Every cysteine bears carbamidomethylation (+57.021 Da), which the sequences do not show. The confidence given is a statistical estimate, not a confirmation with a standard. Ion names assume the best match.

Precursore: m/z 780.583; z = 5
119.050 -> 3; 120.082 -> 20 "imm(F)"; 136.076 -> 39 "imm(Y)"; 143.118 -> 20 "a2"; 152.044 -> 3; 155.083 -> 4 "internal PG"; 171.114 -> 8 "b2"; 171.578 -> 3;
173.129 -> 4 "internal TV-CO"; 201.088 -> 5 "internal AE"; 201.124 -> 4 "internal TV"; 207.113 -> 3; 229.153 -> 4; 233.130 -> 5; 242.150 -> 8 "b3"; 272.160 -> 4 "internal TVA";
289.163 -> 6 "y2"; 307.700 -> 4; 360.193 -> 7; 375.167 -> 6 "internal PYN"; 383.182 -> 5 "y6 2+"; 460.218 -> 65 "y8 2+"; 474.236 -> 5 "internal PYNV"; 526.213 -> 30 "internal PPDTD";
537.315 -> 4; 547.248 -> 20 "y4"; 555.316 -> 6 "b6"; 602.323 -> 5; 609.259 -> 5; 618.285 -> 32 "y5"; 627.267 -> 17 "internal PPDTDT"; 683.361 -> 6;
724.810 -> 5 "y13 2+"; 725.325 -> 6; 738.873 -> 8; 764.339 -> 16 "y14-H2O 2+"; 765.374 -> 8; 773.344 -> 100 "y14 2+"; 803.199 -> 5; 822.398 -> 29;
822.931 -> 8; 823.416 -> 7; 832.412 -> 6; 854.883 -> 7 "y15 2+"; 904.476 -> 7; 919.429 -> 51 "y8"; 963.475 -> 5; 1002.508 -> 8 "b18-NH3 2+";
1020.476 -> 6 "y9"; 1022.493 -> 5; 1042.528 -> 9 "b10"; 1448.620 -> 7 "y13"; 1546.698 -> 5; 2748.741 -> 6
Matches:
1) GLAEALQMEVKPYNVYITVAYPPDTDTPGFAEENR 90%
Mods: none
Bonds covered: 13 of 34
Protein match: 3-ketodihydrosphingosine reductase (KDSR, Q06136)
Protein's organism: Homo sapiens
Precursor neutral mass: 3897.879 Da
Residues whose order the peaks leave open: G1-L2, E4-L6, Q7-V10, K11-A20, P23-D26, P28-G29, N34-R35

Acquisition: The sample material stems from Homo sapiens. The protein sample was treated with trypsin for digestion. Fragmentation method: HCD.